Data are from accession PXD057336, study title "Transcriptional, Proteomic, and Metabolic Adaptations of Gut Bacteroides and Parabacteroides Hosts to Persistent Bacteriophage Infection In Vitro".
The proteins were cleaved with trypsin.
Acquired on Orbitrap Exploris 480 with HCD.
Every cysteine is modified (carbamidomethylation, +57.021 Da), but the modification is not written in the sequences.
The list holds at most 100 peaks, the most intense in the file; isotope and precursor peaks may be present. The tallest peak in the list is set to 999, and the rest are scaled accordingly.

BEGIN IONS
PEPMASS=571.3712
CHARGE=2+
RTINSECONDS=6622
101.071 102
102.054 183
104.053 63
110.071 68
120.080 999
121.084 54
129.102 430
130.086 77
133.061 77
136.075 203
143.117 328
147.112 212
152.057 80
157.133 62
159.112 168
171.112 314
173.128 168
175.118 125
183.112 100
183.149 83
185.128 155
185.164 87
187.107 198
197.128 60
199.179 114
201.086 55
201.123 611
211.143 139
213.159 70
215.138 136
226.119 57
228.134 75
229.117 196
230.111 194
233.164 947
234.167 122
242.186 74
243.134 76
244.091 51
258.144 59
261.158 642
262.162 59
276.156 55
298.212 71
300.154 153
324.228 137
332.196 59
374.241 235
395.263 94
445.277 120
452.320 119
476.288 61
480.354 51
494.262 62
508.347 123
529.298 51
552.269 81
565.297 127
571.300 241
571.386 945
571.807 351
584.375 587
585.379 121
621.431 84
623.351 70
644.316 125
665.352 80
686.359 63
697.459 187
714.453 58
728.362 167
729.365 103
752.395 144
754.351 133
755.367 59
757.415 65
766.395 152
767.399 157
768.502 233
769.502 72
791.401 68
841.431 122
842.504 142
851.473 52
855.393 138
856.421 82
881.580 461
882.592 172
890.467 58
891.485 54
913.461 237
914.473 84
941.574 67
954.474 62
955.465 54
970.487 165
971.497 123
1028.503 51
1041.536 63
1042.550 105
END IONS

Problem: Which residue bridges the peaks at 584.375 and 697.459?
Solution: Observed 113.084, residue mass 113.084, matched to leucine or isoleucine (L/I).

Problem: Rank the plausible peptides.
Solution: FIIALPLLKN
Confidence: 99%

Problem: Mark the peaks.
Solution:
133.061	y1
584.375	y5
697.459	y6
261.158	b2
374.241	b3
445.277	b4
768.502	b7
881.580	b8
233.164	a2
298.212	IIA internal
324.228	LPL internal
395.263	IALP internal
452.320	PLLK internal
120.080	Imm-F
121.084	Imm-F isotope
234.167	a2 isotope
262.162	b2 isotope
585.379	y5 isotope
769.502	b7 isotope
Another precursor seems to contribute: VAELYAAFEK/2 at m/z 570.80, with y1 147.112, b2 171.112, y2 276.156, b3 300.154, y4 494.262, y5 565.297, y6 728.362, y8 970.487